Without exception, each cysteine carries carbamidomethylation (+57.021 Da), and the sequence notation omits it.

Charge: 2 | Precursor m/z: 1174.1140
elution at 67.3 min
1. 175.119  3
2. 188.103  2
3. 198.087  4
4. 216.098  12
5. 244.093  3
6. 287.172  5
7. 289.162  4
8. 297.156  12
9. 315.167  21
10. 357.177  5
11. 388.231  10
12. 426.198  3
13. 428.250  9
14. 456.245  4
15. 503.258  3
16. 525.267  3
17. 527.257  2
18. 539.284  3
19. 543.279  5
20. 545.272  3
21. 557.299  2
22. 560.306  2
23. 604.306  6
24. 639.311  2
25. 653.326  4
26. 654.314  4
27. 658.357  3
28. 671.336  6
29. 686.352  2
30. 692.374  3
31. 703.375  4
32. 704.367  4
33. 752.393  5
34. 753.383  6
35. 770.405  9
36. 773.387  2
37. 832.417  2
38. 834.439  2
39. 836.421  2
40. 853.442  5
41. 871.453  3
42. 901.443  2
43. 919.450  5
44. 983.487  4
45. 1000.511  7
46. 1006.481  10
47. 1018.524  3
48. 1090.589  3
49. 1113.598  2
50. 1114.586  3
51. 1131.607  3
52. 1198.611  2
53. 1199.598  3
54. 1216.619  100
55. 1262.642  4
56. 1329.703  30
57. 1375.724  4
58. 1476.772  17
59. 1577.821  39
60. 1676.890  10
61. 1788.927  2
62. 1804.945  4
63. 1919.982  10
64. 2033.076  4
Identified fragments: y1 (175.119), y2 (289.162), y3 (388.231), y4 (503.258), y5 (604.306), y6 (703.375), y7 (832.417), y8 (919.450), y9 (1006.481), y11 (1216.619), y12 (1329.703), y13 (1476.772), y14 (1577.821), y15 (1676.890), y16 (1804.945), y17 (1919.982), y18 (2033.076), b2 (216.098), b3 (315.167), b4 (428.250), b5 (543.279), b6 (671.336), b7 (770.405), b8 (871.453), b9 (1018.524), b10 (1131.607), y6-NH3 (686.352), y8-H2O (901.443), y11-H2O (1198.611), y11-NH3 (1199.598), b2-H2O (198.087), b3-H2O (297.156), b5-H2O (525.267), b6-H2O (653.326), b6-NH3 (654.314), b7-H2O (752.393), b7-NH3 (753.383), b8-H2O (853.442), b9-H2O (1000.511), b10-H2O (1113.598), b10-NH3 (1114.586), a2 (188.103), a3 (287.172), int(DQ) (244.093), int(IDQ) (357.177), int(VIDQ) (456.245), y6 isotope (704.367)
Proposed sequence: NTVIDQVTFLPISSEVTDVNR (99%)
Chemical formula: C102H167N27O36; Theoretical neutral mass: 2346.2067 Da; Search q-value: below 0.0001; Protein match: Periplasmic oligopeptide-binding protein OppA (oppA, A0A6L9JM17); Position in protein: 243-263; Order not fixed by the main ion series: N1-T2, P11-I12

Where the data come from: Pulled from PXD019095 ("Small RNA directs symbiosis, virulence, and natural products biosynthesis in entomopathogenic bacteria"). Sample from Photorhabdus laumondii. Digestion protease: trypsin. Measured on Q Exactive.